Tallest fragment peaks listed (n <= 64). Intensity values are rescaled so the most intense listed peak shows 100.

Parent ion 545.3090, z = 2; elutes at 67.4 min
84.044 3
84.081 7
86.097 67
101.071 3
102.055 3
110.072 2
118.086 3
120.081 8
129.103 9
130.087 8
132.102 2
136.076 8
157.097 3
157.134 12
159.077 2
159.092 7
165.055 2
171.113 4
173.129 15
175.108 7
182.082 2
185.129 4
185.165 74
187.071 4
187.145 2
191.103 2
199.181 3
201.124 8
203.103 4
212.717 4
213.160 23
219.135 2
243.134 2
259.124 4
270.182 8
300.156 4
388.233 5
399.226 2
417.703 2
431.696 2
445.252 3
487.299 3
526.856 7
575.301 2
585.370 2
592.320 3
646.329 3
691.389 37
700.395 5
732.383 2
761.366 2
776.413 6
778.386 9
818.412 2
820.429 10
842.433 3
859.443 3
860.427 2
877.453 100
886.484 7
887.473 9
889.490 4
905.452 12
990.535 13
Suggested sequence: VLGEFGVRNV
Probability correct: 99%
Modifications: none; Elemental formula: C49H80N14O14; Precursor error: +5.1 ppm; Bonds covered: 7 of 9; Source protein: DNA-directed RNA polymerases I and III subunit RPAC1 (POLR1C, O15160); Protein positions: 15-24
Interpreted peaks: {"y1": 118.086, "y3": 388.233, "y4": 487.299, "y6": 691.389, "y7": 820.429, "y8": 877.453, "y9": 990.535, "b2": 213.160, "b3": 270.182, "b4": 399.226, "y8-H2O": 859.443, "y8-NH3": 860.427, "a2": 185.165, "int GV-CO": 129.103, "int GV": 157.097, "int GE-CO": 159.077, "int LG": 171.113, "int GE": 187.071, "int LGE": 300.156, "Imm-E-H2O": 84.044, "Imm-L/I": 86.097, "Imm-E": 102.055, "Imm-F": 120.081}

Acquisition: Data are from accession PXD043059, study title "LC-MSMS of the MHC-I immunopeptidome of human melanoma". The sample was taken from Homo sapiens. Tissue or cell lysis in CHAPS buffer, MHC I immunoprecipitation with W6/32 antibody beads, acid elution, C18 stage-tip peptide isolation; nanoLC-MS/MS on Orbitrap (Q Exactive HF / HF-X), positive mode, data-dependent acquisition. Experimental condition: extract: MHC class I immunoprecipitated peptides. The peptides were measured without protease digestion.